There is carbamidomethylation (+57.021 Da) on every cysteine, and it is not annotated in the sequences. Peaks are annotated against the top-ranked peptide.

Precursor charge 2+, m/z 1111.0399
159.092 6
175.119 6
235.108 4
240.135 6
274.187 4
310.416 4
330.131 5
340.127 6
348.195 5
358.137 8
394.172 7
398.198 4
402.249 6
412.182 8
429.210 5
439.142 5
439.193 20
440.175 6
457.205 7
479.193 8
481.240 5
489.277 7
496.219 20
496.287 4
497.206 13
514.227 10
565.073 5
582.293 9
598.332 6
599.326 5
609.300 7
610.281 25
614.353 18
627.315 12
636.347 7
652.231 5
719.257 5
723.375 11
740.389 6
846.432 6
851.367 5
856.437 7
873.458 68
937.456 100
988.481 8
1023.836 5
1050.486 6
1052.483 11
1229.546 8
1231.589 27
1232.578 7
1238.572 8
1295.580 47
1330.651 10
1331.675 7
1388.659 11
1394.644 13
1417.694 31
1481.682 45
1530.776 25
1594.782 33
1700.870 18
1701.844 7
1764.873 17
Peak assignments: 159.092 imm W; 175.119 y1+; 235.108 int FS; 340.127 b4-H2O+; 358.137 b4+; 402.249 y3+; 429.210 a5+; 439.193 b5-H2O+; 440.175 b5-NH3+; 457.205 b5+; 489.277 y4+; 496.219 b6-H2O+; 497.206 b6-NH3+; 514.227 b6+; 609.300 b7-H2O+; 610.281 b7-NH3+; 627.315 b7+; 636.347 y5+; 723.375 b8-NH3+; 740.389 b8+; 873.458 y8-CH4SO+; 937.456 y8+; 988.481 y9-CH4SO+; 1052.483 y9+; 1231.589 y11-CH4SO+; 1238.572 y10+; 1295.580 y11+; 1330.651 y12-CH4SO+; 1394.644 y12+; 1417.694 y13-CH4SO+; 1481.682 y13+; 1530.776 y14-CH4SO+; 1594.782 y14+; 1700.870 y16-CH4SO+; 1764.873 y16+
Top candidate: EGGNVGIISVGWDPGM[Oxidation]FSLNR (very strong)
PTMs: oxidation on M16
Formula: C97H149N27O31S
Mass error: +0.9 ppm
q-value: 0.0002
Protein match: Meso-diaminopimelate D-dehydrogenase (ANACAC_02722, B0MGK4)
Taxon: Anaerostipes caccae
Precursor neutral mass: 2220.065 Da
Stretches of unproven order: E1-N4, P14-M16, L19-N20

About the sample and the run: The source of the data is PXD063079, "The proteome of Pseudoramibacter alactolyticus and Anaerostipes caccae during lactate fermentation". Organisms in this study: Anaerostipes caccae and Pseudoramibacter alactolyticus. Recorded for this sample: material: cells; time: mid-exponential phase. Enzymatic digestion was performed using trypsin. Instrument: Q Exactive, HCD.